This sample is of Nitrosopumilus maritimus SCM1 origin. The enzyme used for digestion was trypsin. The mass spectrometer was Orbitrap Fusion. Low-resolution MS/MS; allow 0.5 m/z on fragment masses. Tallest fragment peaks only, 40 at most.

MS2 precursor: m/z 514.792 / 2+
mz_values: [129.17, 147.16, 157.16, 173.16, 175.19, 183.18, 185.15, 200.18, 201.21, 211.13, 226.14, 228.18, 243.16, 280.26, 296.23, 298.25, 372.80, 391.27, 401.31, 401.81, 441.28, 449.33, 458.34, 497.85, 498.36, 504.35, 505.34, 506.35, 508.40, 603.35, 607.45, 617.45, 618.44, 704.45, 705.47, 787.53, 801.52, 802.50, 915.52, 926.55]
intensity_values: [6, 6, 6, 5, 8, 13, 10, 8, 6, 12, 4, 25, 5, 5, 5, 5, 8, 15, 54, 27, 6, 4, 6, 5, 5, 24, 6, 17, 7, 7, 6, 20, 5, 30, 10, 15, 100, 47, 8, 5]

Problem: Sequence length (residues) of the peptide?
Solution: The peptide is 9 residues long.

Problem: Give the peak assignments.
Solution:
y1 175.19
y3 391.27
y4 504.35
y5 617.45
y6 704.45
y7 801.52
y7++ 401.31
y8 915.52
y8++ 458.34
b2 228.18
y1-H2O 157.16
y8-H2O++ 449.33
b2-NH3 211.13
b5-NH3 508.40
a2 200.18
y4 iso1 505.34
y5 iso1 618.44
y6 iso1 705.47
y7 iso1 802.50

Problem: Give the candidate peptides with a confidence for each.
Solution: INPSIISER (prob. 99%)

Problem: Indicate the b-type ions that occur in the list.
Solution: b2.

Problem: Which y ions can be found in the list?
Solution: y1, y3, y4, y5, y6, y7 and y8.

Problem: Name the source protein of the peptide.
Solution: Cobyrinate a,c-diamide synthase (cbiA, A9A118), residues 369 to 377.